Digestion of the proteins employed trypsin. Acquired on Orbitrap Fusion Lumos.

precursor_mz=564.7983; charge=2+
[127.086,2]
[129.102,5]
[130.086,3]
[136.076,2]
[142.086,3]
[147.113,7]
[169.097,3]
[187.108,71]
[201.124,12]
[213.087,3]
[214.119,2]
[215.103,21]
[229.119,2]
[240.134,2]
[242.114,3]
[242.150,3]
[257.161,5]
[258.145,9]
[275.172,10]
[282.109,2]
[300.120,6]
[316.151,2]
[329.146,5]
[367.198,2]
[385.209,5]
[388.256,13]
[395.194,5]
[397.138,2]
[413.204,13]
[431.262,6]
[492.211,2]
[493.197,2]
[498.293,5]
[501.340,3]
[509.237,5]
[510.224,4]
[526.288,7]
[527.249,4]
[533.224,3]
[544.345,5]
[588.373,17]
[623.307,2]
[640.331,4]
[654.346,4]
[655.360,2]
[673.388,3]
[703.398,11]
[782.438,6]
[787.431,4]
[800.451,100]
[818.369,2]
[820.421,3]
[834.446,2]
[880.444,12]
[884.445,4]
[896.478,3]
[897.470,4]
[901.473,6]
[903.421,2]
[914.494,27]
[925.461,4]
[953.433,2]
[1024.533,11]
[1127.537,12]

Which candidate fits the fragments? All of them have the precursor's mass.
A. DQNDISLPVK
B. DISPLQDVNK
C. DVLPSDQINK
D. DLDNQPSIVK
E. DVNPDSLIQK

E

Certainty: 0.99
Identified fragments:
y7 800.451
a2 187.108
y8 914.494
b2 215.103
y5 588.373
internal-PDSL 413.204
y3 388.256
internal-SL 201.124
y6 703.398
y2 275.172
y2-NH3 258.145
y1 147.113
internal-PDSLI 526.288
internal-PDS 300.120
y7-H2O 782.438
b3 329.146
y1-H2O 129.102
y2-H2O 257.161
internal-PDSLIQ 654.346
y8-NH3 897.470
y8-H2O 896.478
y4 501.340
internal-IQ 242.150
y1-NH3 130.086
internal-PD 213.087
internal-VN 214.119
internal-PDS-H2O 282.109
internal-DSL 316.151